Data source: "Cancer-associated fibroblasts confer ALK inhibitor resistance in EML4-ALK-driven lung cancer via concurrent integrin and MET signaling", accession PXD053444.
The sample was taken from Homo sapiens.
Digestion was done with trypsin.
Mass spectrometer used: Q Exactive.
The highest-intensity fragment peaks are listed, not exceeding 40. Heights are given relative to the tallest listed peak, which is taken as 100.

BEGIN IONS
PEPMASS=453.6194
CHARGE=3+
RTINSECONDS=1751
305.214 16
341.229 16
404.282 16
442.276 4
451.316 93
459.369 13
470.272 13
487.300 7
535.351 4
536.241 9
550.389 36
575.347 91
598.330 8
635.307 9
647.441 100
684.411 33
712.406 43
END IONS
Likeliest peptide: (tmtpro)-VNGHPVK(tmtpro) 99%
Modified residues: a TMTpro tag on the N-terminus and a TMTpro tag on K7; Molecular formula: C49[13C]14H105N13[15N]4O15; Monoisotopic mass: 1357.8327 Da; Mass error: +2.7 ppm; Share of listed intensity explained: 84%; Bonds covered: 5 of 6; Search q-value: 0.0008; Taxon: Homo sapiens; Order taken from the database: N2-G3
Peak assignments:
451.316: y1
550.389: y2
647.441: y3
404.282: b1
575.347: b3
712.406: b4
684.411: a4
305.214: whole tag